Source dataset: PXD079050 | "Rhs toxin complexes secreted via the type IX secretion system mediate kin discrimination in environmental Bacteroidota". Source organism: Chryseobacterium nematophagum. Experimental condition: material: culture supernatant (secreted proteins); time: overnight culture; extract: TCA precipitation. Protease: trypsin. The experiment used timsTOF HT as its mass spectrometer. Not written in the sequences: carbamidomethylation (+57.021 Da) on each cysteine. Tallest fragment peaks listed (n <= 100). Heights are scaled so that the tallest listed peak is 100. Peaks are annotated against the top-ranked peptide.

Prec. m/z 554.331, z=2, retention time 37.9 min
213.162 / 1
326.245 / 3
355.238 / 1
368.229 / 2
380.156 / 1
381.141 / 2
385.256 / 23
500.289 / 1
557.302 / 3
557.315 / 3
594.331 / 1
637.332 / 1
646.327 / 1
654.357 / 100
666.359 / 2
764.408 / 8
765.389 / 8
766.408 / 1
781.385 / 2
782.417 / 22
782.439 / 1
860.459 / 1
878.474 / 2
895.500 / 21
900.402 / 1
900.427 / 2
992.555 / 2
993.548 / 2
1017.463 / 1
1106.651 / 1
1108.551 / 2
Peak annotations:
- 385.256: y3
- 500.289: y4
- 557.302: y5
- 654.357: y6
- 782.417: y7
- 895.500: y8
- 213.162: b2
- 326.245: b3
- 368.229: y3-NH3
- 637.332: y6-NH3
- 764.408: y7-H2O
- 765.389: y7-NH3
- 878.474: y8-NH3
What it could be:
#1 VLLQPGDPLR	confident, 99%
PTMs: none | Chemical formula: C50H86N14O14 | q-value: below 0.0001 | Taxon: Chryseobacterium nematophagum | Residues the ladder does not order: V1-L2, P8-R10